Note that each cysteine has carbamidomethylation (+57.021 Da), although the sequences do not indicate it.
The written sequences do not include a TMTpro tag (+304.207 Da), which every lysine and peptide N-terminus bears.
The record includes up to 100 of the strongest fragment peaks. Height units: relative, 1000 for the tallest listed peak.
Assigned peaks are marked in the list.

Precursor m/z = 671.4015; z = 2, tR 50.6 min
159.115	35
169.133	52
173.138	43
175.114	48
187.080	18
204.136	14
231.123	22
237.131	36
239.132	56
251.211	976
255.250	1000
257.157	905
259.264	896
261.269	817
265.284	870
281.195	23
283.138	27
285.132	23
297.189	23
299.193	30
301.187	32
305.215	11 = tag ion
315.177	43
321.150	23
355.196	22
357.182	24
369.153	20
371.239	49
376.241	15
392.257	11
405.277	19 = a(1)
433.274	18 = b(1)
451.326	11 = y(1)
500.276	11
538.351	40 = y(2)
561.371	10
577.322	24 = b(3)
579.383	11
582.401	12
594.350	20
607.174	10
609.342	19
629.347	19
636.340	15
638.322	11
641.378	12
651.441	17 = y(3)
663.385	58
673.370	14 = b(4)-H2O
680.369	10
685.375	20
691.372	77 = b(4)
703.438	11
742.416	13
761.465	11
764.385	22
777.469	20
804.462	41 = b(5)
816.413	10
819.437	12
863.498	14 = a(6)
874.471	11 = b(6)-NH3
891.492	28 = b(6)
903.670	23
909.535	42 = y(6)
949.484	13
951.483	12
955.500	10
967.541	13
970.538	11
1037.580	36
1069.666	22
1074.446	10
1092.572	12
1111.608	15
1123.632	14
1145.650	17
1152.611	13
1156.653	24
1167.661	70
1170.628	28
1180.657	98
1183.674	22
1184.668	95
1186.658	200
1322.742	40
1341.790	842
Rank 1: QGSNISK
ID confidence: 90%
Modified residues: only the fixed ones | Theoretical neutral mass: 1340.7909 Da | Matched intensity: 4% | Bond coverage: 5 of 6 | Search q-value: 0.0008 | Residues whose order the peaks leave open: G2-S3

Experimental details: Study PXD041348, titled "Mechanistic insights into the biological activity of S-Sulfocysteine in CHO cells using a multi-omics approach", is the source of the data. Biological source: Cricetulus griseus. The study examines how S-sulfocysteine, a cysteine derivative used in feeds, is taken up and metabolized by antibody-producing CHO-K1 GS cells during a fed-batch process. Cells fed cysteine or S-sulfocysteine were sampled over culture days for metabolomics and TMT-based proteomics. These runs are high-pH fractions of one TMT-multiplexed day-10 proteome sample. Experimental condition: run type: fraction series; strain: CHO-K1 GS; material: cells; extract: tryptic peptides, high pH reversed-phase fraction; fraction: fraction 3. Protease: trypsin. Tandem mass spectra were obtained on timsTOF Pro.